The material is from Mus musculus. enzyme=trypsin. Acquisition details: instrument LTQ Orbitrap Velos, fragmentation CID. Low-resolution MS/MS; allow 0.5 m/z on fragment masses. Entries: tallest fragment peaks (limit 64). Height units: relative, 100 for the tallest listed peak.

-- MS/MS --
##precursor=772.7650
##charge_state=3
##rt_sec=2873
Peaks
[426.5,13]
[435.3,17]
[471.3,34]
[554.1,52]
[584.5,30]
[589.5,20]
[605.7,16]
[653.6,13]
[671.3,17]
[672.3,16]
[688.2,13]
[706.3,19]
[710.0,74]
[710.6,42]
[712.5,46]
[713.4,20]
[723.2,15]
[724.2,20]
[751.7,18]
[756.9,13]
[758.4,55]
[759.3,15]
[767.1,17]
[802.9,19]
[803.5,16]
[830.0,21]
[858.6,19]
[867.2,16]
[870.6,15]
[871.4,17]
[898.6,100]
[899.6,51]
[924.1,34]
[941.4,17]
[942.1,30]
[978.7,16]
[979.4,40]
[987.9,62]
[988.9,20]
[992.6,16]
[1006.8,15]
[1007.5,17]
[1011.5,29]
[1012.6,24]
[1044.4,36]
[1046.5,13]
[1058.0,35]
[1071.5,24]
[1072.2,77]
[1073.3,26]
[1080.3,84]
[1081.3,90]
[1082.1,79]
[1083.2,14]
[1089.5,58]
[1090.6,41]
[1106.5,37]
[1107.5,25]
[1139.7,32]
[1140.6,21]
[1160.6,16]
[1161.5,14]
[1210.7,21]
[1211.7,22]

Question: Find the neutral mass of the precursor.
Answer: It is 2315.273 Da, since (m/z − 1.00728) × 3 gives that value.

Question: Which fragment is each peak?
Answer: 435.3 (y3), 426.5 (y6++), 1106.5 (y9), 554.1 (y9++), 589.5 (y10++), 653.6 (y11++), 710.0 (y12++), 802.9 (y14++), 867.2 (y15++), 987.9 (y17++), 471.3 (b2), 584.5 (b3), 712.5 (b4), 898.6 (b6), 1011.5 (b7), 1139.7 (b8), 1210.7 (b9), 941.4 (b15++), 1071.5 (b17++), 992.6 (y8-NH3), 870.6 (a6), 767.1 (precursor-H2O+++), 713.4 (b4 isotope), 899.6 (b6 isotope), 1012.6 (b7 isotope), 1107.5 (y9 isotope), 1140.6 (b8 isotope)

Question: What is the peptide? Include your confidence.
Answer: [TMT6plex]-LQLQGELQAPGTYPRPYR [firm]